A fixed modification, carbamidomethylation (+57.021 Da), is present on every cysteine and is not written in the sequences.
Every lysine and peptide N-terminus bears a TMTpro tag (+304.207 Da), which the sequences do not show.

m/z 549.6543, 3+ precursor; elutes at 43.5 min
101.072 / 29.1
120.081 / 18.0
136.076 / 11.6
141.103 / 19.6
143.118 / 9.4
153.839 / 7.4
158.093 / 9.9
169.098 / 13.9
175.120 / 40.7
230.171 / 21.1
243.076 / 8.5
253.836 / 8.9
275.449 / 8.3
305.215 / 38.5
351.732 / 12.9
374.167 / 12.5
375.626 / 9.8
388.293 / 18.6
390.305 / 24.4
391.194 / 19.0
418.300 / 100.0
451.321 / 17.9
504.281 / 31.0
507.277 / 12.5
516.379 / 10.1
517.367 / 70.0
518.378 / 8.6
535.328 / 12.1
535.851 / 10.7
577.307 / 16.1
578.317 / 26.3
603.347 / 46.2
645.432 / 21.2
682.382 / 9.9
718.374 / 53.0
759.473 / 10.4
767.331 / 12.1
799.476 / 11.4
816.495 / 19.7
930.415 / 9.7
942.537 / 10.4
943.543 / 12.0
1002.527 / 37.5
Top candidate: LVQGGGLDVLSER
Conf.: 0.99
Could also be: none found
Monoisotopic mass: 1645.9324 Da; Bond coverage: 10 of 12; From protein: Nuclear receptor coactivator 1 (Ncoa1, P70365); Position in protein: 966-978; Organism: Mus musculus; Precursor neutral mass: 1645.941 Da; Stretches of unproven order: S11-E12
Peaks accounted for: 101.07 (immonium Q) | 158.09 (y1-NH3) | 175.12 (y1) | 305.22 (tag ion) | 374.17 (y3-NH3) | 390.31 (a1) | 391.19 (y3) | 418.30 (b1) | 504.28 (y4) | 517.37 (b2) | 603.35 (y5) | 645.43 (b3) | 718.37 (y6) | 759.47 (b5) | 799.48 (b6-NH3) | 816.50 (b6) | 1002.53 (y10)

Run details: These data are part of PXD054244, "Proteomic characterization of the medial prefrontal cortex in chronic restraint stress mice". Source organism: Mus musculus. Sample conditions: material: medial prefrontal cortex. Proteins were cut into peptides with trypsin. MS/MS acquired on Orbitrap Fusion Lumos.